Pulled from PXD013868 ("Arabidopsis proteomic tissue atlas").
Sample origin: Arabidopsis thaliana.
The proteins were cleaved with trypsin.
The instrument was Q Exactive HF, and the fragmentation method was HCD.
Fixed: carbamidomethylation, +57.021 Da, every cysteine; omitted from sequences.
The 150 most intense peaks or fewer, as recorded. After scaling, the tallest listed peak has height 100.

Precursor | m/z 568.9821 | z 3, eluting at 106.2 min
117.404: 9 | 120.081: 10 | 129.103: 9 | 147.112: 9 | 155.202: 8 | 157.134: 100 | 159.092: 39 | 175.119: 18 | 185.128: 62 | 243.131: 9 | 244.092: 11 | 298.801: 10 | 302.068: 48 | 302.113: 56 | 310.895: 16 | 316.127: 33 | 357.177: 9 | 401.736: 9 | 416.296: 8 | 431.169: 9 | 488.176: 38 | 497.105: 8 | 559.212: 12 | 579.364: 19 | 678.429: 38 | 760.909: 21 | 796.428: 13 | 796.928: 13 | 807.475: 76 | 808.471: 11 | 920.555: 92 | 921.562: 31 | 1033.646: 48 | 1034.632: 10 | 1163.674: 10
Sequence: LAGDWEILEVYLKR
Estimated confidence: 99%
Modified residues: none
Calculated mass: 1703.9247 Da
Order not fixed by the main ion series: G3-D4, W5-E6, L12-K13
Peak identities: 157.13 (a2) | 159.09 (immonium W) | 175.12 (y1) | 185.13 (b2) | 244.09 (internal AGD) | 302.11 (internal DW) | 316.13 (internal WE) | 357.18 (b4) | 416.30 (y3) | 488.18 (internal GDWE) | 579.36 (y4) | 678.43 (y5) | 760.91 (y12++) | 796.43 (y13++) | 796.93 (y13++ M+1) | 807.48 (y6) | 808.47 (y6 M+1) | 920.56 (y7) | 921.56 (y7 M+1) | 1033.65 (y8)